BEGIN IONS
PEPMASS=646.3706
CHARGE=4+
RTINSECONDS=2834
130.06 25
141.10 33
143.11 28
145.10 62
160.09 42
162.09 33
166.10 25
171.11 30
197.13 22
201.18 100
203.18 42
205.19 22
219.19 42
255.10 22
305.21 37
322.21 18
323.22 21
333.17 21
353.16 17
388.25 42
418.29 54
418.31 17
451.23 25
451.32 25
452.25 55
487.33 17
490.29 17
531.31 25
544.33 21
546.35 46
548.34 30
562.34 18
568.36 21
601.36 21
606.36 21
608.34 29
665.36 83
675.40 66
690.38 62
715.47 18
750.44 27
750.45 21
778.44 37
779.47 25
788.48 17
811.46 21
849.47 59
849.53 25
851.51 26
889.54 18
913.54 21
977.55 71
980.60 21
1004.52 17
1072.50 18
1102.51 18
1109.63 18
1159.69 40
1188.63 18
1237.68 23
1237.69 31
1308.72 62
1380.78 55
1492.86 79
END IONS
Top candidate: [iTRAQ8plex]-M[Oxidation]VGGIAQIIAAQEEMLRK[iTRAQ8plex], 0.99
Mods: an iTRAQ 8-plex tag on the N-terminus, oxidation on M1 and an iTRAQ 8-plex tag on K18
Elemental formula: C98[13C]14H196N30[15N]2O32S2
Mass error: -0.5 ppm
Bonds covered: 13 of 17
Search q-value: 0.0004
Measured neutral mass: 2581.453 Da
Order not fixed by the main ion series: V2-G3, E14-R17
Peak assignments:
451.32 → y1
452.25 → b1
601.36 → b4-CH4SO
608.34 → b3
665.36 → b4
690.38 → y9²⁺
750.45 → a5
778.44 → b5
849.47 → b6
913.54 → b7-CH4SO
977.55 → b7
980.60 → y5
1109.63 → y6
1237.69 → y7
1308.72 → y8
1492.86 → y10

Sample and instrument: Derived from Mus musculus. Recorded for this sample: material: cultured fibroblast cells; time: 24 h treatment; medium: DMEM with 10% fetal bovine serum; mixed in run: normal NIH-3T3 and Ras-transformed NIH-3T3 cells treated with vehicle (DMSO), geldanamycin, PU-H71 or pochoxime A. Proteolytic enzyme: trypsin. Mass spectrometer used: TripleTOF 5600.